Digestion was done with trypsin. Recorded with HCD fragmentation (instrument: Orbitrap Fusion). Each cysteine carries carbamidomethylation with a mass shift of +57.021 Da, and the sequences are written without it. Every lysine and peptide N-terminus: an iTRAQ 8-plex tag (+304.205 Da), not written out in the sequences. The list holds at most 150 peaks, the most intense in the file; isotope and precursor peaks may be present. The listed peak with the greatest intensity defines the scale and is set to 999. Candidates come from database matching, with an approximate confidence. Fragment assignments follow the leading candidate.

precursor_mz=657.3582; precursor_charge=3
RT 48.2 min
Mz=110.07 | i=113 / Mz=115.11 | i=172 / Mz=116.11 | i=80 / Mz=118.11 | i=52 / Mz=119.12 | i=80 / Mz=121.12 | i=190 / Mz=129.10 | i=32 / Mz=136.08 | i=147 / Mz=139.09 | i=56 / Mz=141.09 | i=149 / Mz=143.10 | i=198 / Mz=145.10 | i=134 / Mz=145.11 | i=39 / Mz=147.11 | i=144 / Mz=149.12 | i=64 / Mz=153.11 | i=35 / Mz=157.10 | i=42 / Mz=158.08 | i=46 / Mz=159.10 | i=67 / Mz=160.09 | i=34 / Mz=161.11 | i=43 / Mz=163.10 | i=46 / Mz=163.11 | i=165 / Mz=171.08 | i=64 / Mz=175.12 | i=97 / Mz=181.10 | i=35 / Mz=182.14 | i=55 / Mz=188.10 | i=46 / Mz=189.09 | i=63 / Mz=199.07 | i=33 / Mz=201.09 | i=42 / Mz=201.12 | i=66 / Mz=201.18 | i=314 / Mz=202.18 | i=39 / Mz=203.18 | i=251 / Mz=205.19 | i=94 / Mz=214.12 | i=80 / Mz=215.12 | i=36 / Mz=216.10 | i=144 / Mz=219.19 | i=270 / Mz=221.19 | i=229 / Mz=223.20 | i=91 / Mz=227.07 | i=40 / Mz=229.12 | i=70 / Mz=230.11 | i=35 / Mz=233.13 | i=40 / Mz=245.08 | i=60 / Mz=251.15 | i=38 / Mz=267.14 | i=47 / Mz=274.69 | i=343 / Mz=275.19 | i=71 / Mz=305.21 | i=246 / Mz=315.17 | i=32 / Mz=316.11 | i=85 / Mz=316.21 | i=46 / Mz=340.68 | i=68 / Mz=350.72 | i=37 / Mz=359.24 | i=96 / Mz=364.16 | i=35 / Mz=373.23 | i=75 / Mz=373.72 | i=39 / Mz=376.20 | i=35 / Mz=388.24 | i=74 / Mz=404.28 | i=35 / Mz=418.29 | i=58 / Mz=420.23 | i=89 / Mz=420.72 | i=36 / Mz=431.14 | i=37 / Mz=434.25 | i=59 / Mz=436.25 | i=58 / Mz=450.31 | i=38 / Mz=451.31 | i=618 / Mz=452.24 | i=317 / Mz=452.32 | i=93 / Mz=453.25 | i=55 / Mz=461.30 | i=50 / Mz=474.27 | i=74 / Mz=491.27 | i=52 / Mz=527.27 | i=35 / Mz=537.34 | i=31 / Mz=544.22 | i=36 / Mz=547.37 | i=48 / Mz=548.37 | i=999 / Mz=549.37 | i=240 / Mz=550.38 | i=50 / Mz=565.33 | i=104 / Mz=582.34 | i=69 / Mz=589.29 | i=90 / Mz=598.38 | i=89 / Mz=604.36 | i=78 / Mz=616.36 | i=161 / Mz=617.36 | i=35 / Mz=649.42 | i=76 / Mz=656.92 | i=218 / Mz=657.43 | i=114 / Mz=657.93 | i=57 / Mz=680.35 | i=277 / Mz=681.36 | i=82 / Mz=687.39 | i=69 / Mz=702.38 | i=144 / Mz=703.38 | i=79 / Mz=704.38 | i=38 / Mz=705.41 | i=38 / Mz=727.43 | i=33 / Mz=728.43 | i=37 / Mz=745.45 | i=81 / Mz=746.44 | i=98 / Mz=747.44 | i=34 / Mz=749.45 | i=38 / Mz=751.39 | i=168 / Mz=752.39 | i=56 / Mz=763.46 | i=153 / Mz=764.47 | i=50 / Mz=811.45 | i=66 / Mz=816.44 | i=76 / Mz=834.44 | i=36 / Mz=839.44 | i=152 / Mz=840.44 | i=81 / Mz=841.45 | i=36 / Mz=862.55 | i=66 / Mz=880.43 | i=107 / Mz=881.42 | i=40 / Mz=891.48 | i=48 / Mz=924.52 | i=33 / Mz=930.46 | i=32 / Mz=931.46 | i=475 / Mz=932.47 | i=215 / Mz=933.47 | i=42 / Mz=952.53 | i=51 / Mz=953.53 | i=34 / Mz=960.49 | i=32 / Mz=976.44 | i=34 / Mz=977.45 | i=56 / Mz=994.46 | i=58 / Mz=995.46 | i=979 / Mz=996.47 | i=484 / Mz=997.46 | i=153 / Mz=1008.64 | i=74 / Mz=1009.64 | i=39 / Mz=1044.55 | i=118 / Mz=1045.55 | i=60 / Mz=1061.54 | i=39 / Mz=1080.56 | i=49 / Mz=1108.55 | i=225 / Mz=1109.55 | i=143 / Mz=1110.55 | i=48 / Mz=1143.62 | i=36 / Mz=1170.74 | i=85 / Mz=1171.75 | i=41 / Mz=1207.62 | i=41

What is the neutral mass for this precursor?
The calculation (m/z − 1.00728) × 3 returns 1969.053 Da.

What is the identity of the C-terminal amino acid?
Lysine, K.

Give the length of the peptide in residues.
It contains 12 residues.

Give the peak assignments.
451.31 is y1; 548.37 is y2; 274.69 is y2 2+; 649.42 is y3; 763.46 is y4; 452.24 is b1; 565.33 is b2; 680.35 is b3; 751.39 is b4; 880.43 is b5; 995.46 is b6; 1108.55 is b7; 1207.62 is b8; 316.21 is y3-H2O 2+; 745.45 is y4-H2O; 746.44 is y4-NH3; 373.23 is y4-H2O 2+; 373.72 is y4-NH3 2+; 616.36 is b3-CH4SO; 816.44 is b5-CH4SO; 931.46 is b6-CH4SO; 977.45 is b6-H2O; 1044.55 is b7-CH4SO; 1143.62 is b8-CH4SO; 537.34 is a2; 201.12 is internal LD-CO; 214.12 is internal VN; 216.10 is internal NT; 227.07 is internal ED-H2O; 229.12 is internal LD; 245.08 is internal ED; 316.11 is internal DAE; 115.11 is tag reporter; 116.11 is tag reporter; 118.11 is tag reporter; 119.12 is tag reporter; 121.12 is tag reporter; 275.19 is y2 2+ isotope; 452.32 is y1 isotope; 453.25 is b1 isotope; 549.37 is y2 isotope; 550.38 is y2 2nd isotope; 617.36 is b3-CH4SO isotope; 681.36 is b3 isotope; 747.44 is y4-NH3 isotope; 752.39 is b4 isotope; 764.47 is y4 isotope; 932.47 is b6-CH4SO isotope; 933.47 is b6-CH4SO 2nd isotope; 996.47 is b6 isotope; 997.46 is b6 2nd isotope; 1045.55 is b7-CH4SO isotope; 1109.55 is b7 isotope; 1110.55 is b7 2nd isotope

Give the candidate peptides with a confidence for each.
M[+15.9949]LDAEDIVNTPK
Chance of being right: 0.99
Competing matches: n/a

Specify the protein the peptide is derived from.
Actinin alpha 2 (ACTN2, A0A8D1QD64), residues 228 to 239 (not unique: other genes encoding it, 16).

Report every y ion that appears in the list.
y1, y2, y3 and y4.

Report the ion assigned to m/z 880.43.
For m/z 880.43, the assignment is b5: the first 5 residues (MLDAE), charge 1+.